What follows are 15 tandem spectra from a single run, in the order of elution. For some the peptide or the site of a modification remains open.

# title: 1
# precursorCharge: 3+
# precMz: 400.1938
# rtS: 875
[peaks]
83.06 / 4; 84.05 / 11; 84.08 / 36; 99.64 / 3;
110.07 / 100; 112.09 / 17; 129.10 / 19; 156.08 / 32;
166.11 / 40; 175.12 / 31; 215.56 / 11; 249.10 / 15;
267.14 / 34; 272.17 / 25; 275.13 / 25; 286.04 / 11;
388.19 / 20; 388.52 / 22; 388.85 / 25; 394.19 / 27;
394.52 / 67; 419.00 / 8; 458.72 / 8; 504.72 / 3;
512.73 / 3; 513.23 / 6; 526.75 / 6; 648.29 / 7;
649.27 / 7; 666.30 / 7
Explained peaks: 84.05 imm. E-H2O, 110.07 imm. H, 112.09 imm. R-NH3, 166.11 y2^2, 175.12 y1, 249.10 b2-NH3, 267.14 y4^2, 394.19 precursor-H2O^3, 394.52 precursor-NH3^3, 458.72 y7-NH3^2, 512.73 b8^2, 526.75 y8-H2O^2, 648.29 b5-H2O, 649.27 b5-NH3, 666.30 b5
Hits:
* QHERDSDRR (0.55)
* another sequence or form (0.45)

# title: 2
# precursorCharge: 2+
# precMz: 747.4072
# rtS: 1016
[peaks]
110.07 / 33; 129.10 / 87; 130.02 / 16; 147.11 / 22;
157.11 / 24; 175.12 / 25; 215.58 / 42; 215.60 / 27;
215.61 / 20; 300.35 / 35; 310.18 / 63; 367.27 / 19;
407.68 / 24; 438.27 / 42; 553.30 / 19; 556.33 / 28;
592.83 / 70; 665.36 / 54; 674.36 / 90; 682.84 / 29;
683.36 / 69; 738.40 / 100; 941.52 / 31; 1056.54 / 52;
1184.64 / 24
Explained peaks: none
Hits: unidentified

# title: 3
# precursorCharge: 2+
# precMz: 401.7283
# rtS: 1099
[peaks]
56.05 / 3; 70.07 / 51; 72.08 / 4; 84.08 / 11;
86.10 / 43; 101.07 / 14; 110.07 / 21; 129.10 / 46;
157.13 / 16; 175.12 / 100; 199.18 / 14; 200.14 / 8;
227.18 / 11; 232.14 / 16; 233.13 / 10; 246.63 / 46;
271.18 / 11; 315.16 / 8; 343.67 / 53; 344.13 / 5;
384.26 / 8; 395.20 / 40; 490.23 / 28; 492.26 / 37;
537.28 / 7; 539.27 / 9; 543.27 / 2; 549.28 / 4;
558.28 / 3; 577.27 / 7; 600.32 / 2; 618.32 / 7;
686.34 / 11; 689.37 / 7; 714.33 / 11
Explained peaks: none
Hits: no reliable match

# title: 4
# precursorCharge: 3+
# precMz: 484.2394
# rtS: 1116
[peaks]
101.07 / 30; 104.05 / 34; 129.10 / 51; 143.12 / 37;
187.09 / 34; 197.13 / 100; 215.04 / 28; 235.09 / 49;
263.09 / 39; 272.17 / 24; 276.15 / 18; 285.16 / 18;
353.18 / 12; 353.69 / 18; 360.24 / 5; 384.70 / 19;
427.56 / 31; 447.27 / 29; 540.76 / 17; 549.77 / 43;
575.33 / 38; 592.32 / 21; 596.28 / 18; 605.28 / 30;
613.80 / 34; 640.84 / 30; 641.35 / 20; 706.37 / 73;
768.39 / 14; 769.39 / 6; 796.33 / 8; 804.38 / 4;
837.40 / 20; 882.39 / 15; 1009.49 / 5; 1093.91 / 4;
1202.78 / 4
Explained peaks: 101.07 imm. Q, 129.10 y1-H2O, 197.13 a2, 276.15 y4-H2O^2, 285.16 y4^2, 353.18 b3, 540.76 y8-H2O^2, 549.77 y8^2, 605.28 y9-NH3^2, 613.80 y9^2, 882.39 b7
Hits:
* [Gln->pyro-Glu]-QIQEERDERHK (0.60)
* another sequence or form (0.40)

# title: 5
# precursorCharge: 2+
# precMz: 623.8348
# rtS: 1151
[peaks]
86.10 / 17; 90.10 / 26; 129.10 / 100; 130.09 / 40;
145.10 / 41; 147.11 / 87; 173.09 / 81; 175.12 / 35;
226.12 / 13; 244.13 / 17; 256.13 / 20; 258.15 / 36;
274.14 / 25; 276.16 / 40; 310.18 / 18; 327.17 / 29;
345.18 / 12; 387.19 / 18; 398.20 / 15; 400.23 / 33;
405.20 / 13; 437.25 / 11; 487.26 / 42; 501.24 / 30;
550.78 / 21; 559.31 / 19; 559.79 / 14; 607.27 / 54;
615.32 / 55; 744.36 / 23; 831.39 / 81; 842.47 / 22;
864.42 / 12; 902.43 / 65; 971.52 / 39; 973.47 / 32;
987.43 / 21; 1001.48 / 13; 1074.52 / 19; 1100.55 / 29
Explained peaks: 86.10 imm. L/I, 129.10 y1-H2O, 130.09 y1-NH3, 147.11 y1, 258.15 y2-H2O, 276.16 y2, 387.19 y3-H2O, 405.20 y3, 550.78 b9^2, 615.32 precursor-NH3^2, 842.47 b7, 971.52 b8, 1100.55 b9
Hits:
* SEREKLVEEK (0.65)
* another sequence or form (0.35)
Probably co-isolated: TATAASEQSPGAR (2+), giving 173.09 b2, 175.12 y1, 274.14 b3, 345.18 b4, 400.23 y4, 744.36 y7, 831.39 y8, 902.43 y9, 973.47 y10, 1074.52 y11

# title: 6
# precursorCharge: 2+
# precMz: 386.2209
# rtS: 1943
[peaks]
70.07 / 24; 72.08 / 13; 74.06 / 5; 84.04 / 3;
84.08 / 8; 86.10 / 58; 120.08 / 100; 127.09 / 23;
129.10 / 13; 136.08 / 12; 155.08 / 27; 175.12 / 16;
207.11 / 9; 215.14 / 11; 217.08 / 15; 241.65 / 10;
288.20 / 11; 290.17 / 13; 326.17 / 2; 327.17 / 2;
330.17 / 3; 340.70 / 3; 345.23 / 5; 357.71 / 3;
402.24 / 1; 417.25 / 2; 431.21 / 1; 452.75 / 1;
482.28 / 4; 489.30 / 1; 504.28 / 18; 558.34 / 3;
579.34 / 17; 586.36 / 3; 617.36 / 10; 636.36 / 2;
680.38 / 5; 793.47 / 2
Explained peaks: 70.07 imm. P, 84.04 imm. E-H2O, 86.10 imm. L/I, 127.09 a2, 155.08 b2, 175.12 y1, 217.08 internal-SE, 288.20 y2, 330.17 internal-ISE, 357.71 y6^2, 417.25 y3, 504.28 y4, 617.36 y5
Hits:
* GPISELR (0.85)
* GPLSELR (0.10)
Molecular formula: C33H58N10O11
Probably co-isolated: FSEITPHAVR (3+), giving 345.23 y3, 482.28 y4, 579.34 y5, 680.38 y6, 793.47 y7

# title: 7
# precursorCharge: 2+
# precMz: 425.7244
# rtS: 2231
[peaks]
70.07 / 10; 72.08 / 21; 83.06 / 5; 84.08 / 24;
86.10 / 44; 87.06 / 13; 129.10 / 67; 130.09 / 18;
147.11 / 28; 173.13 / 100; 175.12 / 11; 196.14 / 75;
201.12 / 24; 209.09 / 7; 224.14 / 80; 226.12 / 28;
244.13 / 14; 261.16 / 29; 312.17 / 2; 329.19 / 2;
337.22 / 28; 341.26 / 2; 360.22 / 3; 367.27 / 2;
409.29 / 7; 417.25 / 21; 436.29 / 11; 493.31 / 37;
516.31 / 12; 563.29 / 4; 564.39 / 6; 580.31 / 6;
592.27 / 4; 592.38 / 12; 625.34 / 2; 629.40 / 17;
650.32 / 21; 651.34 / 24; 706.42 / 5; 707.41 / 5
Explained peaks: 70.07 imm. P, 86.10 imm. L/I, 173.13 a2, 175.12 y1, 201.12 b2, 312.17 y3-NH3, 329.19 y3, 563.29 y5, 650.32 y6
Hits:
* SLSFSGPR (0.55)
* another sequence or form (0.45)

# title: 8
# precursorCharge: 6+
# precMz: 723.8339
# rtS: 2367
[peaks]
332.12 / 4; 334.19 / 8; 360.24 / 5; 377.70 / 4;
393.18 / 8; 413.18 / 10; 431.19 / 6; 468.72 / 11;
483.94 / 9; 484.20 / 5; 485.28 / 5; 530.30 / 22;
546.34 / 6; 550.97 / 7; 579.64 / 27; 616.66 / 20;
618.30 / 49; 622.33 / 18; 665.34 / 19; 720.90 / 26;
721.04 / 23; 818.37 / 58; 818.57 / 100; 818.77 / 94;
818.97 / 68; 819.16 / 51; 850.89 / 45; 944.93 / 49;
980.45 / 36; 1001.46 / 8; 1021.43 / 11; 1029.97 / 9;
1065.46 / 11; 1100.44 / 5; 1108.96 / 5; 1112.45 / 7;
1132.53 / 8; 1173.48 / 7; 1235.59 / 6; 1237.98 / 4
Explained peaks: none
Hits: no reliable match

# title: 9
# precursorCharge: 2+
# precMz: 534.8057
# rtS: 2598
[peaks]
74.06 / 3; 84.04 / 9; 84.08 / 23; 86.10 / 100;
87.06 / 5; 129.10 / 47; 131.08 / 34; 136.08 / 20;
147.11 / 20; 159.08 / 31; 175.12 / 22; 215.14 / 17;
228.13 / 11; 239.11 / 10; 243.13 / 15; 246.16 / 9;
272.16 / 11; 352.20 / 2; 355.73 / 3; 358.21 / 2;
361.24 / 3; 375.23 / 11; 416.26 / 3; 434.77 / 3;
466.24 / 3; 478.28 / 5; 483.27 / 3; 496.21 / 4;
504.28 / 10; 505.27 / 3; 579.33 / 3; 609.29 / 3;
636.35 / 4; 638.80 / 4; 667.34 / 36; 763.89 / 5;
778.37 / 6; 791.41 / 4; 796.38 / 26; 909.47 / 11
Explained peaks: 74.06 imm. T, 84.08 imm. K-NH3, 86.10 imm. L/I, 129.10 y1-H2O, 147.11 y1, 355.73 y6^2, 361.24 y3, 434.77 y8^2, 478.28 y9^2, 496.21 b5, 609.29 b6, 791.41 b8-H2O
Hits:
* [Acetyl]-ASSAHLVTIK (0.90)
Molecular formula: C47H81N13O15
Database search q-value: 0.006

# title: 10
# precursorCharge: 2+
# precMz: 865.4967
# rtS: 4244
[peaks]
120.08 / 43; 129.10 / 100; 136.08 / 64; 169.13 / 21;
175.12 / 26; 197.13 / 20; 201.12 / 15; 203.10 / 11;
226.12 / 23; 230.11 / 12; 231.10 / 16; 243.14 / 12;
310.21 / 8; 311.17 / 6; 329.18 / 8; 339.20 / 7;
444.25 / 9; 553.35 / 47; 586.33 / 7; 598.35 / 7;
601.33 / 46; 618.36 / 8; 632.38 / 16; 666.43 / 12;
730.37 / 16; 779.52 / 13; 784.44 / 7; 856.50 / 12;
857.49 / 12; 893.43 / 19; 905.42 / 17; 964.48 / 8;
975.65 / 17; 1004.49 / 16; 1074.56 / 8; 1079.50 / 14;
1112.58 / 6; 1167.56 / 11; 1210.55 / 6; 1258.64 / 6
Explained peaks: none
Hits: unidentified

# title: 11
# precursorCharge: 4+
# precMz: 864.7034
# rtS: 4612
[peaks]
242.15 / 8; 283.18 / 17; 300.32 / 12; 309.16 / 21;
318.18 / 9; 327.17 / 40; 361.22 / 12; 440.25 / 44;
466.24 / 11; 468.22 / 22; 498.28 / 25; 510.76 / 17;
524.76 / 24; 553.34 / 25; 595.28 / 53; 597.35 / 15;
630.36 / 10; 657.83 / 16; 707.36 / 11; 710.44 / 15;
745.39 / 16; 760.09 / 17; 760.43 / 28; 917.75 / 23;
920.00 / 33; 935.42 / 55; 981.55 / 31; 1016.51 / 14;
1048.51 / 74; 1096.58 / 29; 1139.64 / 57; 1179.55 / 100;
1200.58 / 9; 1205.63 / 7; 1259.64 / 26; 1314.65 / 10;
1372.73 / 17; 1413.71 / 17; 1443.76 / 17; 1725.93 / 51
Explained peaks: none
Hits: unknown

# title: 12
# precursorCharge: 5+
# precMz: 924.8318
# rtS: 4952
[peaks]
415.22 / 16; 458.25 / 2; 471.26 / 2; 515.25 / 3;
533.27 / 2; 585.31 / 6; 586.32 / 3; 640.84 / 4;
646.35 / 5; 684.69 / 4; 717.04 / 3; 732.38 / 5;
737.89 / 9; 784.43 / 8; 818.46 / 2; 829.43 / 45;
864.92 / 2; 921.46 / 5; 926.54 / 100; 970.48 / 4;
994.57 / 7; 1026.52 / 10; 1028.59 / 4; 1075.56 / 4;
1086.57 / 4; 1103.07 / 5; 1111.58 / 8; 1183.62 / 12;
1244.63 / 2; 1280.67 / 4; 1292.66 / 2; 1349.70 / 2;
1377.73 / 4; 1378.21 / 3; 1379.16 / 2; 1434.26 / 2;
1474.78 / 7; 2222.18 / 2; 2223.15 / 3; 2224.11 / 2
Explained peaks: none
Hits: none found
A peptide near this m/z would explain some peaks: AVPIPPHPIYIPPSMMEHTLPPPPSGLPFNAQPR (4+), giving 471.26 y4, 585.31 y5, 732.38 y6, 829.43 y7, 1086.57 y10, 1183.62 y11, 1280.67 y12, 1377.73 y13, 1474.78 y14

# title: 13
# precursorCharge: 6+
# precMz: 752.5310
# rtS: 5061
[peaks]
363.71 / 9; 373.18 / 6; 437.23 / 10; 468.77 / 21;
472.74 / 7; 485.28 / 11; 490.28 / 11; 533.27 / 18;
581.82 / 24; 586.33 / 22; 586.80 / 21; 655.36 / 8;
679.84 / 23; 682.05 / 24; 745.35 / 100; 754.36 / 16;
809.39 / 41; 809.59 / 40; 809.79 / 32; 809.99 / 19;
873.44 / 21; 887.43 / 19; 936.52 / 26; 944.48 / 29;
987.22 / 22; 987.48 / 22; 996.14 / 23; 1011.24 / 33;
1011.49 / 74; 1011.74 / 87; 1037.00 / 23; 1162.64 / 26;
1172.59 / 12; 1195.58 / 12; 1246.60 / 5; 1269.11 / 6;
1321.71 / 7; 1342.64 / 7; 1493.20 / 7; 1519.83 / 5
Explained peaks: none
Hits: unknown

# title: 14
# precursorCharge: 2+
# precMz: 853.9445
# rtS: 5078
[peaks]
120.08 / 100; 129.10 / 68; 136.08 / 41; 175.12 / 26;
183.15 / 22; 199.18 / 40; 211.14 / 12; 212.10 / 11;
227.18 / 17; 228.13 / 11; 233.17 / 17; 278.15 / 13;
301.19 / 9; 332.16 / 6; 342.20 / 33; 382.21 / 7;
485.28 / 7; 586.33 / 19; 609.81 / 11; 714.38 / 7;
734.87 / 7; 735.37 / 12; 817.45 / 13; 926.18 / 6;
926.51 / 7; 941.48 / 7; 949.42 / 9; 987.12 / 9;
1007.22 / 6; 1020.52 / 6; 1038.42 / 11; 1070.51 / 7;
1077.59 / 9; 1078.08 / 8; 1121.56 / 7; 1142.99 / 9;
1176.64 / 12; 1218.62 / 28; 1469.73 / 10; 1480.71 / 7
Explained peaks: none
Hits: no confident match

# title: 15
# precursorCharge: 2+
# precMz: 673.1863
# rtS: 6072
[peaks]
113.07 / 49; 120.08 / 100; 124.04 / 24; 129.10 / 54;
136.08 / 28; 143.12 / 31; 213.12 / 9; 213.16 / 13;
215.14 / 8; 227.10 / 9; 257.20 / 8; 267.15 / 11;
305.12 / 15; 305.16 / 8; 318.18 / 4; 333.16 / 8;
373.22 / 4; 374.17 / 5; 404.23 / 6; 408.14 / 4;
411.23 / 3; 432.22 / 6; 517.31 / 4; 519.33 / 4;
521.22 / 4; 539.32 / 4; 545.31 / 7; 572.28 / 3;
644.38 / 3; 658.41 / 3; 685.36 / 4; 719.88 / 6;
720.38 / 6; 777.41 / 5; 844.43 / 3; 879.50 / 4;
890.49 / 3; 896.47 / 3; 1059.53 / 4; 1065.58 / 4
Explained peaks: none
Hits: none found

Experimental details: Source species: Mus musculus. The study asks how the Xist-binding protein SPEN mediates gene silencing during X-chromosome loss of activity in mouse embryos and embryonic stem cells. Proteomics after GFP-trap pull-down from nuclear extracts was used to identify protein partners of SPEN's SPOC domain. Sample details: material: nuclear extract; extract: GFP-trap immunoprecipitate. Protein digestion was performed with trypsin. Spectra were acquired by HCD fragmentation; the instrument was Q Exactive HF-X.